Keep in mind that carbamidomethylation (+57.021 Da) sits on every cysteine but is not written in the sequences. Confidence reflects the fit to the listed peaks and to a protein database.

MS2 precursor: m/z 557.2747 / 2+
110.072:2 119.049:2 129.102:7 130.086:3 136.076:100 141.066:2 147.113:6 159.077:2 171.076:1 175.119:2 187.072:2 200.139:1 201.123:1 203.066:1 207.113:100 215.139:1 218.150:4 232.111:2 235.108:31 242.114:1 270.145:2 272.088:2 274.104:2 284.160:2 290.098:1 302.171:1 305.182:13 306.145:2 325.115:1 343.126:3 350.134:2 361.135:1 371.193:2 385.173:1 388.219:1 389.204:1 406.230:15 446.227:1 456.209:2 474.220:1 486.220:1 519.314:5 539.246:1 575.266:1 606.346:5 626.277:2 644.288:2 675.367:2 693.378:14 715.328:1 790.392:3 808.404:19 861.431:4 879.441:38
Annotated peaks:
147.113  y1 +K
218.150  y2 +A
305.182  y3 +S
406.230  y4 +T
519.314  y5 +L
606.346  y6 +S
693.378  y7 +S
808.404  y8 +D
879.441  y9 +A
235.108  b2 +AY
306.145  b3 +A
129.102  y1-H2O
130.086  y1-NH3
200.139  y2-H2O
201.123  y2-NH3
388.219  y4-H2O
389.204  y4-NH3
675.367  y7-H2O
790.392  y8-H2O
861.431  y9-H2O
207.113  a2
141.066  int SA-H2O
159.077  int SA
187.072  int AD
203.066  int DS
215.139  int LT
272.088  int DSS-H2O
274.104  int ADS
284.160  int SLT-H2O
290.098  int DSS
302.171  int SLT
350.134  int YAD
361.135  int ADSS
136.076  imm(Y)
Top candidate: AYADSSLTSAK
Conf.: 99%
Mods: none | Chemical formula: C47H76N12O19 | Intensity explained: 92% | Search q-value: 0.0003

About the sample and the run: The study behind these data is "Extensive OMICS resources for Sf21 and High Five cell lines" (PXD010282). Species listed for the study: Spodoptera frugiperda and Trichoplusia ni. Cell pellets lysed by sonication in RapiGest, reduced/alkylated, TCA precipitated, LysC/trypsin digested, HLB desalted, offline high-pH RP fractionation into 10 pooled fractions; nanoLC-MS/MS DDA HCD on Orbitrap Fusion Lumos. The sample: strain: Sf21; material: cells; extract: tryptic peptides, high pH reversed-phase prefractionated; method: MaxQuant Andromeda peak list, HCD FTMS. enzyme=trypsin. These are deconvoluted peaks, so an ion of higher charge, the precursor included, can appear at its 1+ m/z.